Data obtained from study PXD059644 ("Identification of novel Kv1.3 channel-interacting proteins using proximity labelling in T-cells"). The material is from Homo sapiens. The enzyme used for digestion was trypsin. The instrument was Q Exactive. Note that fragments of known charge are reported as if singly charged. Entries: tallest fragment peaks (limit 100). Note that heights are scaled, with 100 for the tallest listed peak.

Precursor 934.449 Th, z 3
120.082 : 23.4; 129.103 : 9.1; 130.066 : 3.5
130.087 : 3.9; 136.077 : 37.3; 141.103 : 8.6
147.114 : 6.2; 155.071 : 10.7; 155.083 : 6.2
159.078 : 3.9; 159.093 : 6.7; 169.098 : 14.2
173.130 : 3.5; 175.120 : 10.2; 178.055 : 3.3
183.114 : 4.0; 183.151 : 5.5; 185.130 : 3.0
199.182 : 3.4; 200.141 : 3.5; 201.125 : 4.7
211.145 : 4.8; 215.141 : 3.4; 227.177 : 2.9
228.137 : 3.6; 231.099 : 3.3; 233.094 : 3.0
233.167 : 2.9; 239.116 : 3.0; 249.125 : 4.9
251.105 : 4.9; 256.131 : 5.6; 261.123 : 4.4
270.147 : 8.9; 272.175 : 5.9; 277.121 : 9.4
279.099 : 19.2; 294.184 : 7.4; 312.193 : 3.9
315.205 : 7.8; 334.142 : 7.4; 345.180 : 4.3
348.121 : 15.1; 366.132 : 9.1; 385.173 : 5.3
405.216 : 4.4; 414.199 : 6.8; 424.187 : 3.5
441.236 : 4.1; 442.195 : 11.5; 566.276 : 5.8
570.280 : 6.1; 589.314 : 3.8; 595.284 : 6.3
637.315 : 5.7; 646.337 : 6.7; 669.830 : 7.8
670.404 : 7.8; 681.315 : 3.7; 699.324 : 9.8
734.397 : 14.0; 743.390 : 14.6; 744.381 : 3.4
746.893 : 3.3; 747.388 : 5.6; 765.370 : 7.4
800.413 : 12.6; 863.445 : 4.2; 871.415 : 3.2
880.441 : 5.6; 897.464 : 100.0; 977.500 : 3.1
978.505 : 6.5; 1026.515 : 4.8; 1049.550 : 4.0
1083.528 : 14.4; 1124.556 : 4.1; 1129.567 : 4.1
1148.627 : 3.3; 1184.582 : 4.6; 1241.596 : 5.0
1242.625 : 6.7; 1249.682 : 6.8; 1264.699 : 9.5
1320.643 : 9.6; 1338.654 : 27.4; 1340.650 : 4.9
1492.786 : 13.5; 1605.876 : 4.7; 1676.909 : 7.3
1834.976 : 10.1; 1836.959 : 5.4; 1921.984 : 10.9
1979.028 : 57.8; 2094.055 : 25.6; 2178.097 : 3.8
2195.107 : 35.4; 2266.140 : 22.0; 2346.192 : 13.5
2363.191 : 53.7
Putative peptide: SSLGLSGYPLTEEEPGTGEPGPGGPYPR, confident, 99%
Chemical formula: C123H185N31O44
Intensity explained: 35%
Bonds covered: 13 of 27
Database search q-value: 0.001
Species: Homo sapiens
Order taken from the database: S1-G4, L5-E14, G24-Y26
Interpreted peaks:
175.120 y_1+
272.175 y_2+
589.314 y_5+
646.337 y_6+
743.390 y_7+
800.413 y_8+
897.464 y_9+
1026.515 y_10+
1083.528 y_11+
1184.582 y_12+
1241.596 y_13+
1338.654 y_14+
669.830 y_14++
345.180 b_4+
880.441 y_9-NH3+
1320.643 y_14-H2O+
270.147 b_3-H2O+
256.131 int. PGT
294.184 int. PLT-H2O
312.193 int. PLT
385.173 int. EPGT
441.236 int. PLTE
442.195 int. PGTGE
570.280 int. PLTEE
699.324 int. PLTEEE
136.077 immonium Y